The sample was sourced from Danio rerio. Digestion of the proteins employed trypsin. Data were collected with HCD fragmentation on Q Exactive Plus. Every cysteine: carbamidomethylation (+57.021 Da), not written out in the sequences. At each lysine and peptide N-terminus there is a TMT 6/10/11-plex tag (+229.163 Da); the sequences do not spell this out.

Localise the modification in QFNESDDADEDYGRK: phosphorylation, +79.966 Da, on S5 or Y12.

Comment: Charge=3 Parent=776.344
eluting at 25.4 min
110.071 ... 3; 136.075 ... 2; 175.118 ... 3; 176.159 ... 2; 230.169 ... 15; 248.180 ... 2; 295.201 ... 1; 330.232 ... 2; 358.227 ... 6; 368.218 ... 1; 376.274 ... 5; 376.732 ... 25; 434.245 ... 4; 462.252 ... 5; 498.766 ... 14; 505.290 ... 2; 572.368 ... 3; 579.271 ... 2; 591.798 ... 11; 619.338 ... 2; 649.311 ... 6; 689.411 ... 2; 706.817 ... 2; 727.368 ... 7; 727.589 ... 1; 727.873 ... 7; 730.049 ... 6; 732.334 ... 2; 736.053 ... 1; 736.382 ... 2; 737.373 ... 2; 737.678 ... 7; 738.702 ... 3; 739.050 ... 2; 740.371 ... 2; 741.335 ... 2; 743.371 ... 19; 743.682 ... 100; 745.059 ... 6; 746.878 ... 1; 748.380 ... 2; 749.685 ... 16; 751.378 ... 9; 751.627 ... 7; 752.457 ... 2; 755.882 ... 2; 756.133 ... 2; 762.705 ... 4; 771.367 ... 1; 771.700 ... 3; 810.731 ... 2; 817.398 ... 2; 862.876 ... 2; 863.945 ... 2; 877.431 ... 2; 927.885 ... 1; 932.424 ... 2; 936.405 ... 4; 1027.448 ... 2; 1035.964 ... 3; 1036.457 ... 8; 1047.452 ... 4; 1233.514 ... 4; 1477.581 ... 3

There is a fit between y4²⁺ at 376.732, y6²⁺ at 498.766 and y8²⁺ at 591.798 and S5, and none between y4²⁺ at 376.732, y6²⁺ at 498.766 and y8²⁺ at 591.798 and Y12. Assigned site S5: QFNES(ph)DDADEDYGRK.

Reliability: near certain, 99%
What each peak is: 136.075: immonium Y, 230.169: whole tag, 295.201: y3²⁺, 330.232: a1, 358.227: b1, 368.218: y4-NH3²⁺, 376.274: y1, 376.732: y4²⁺, 434.245: y5²⁺, 498.766: y6²⁺, 505.290: b2, 572.368: y3-NH3, 591.798: y8²⁺, 619.338: b3, 649.311: y9²⁺, 706.817: y10²⁺, 741.335: y11-H3PO4²⁺, 743.682: precursor-H3PO4³⁺, 748.380: b4, 752.457: y4, 817.398: b5-H3PO4, 862.876: y13-H3PO4²⁺, 932.424: b6-H3PO4, 936.405: y14-H3PO4²⁺, 1047.452: b7-H3PO4, 1233.514: b9-H3PO4, 1477.581: b11-H3PO4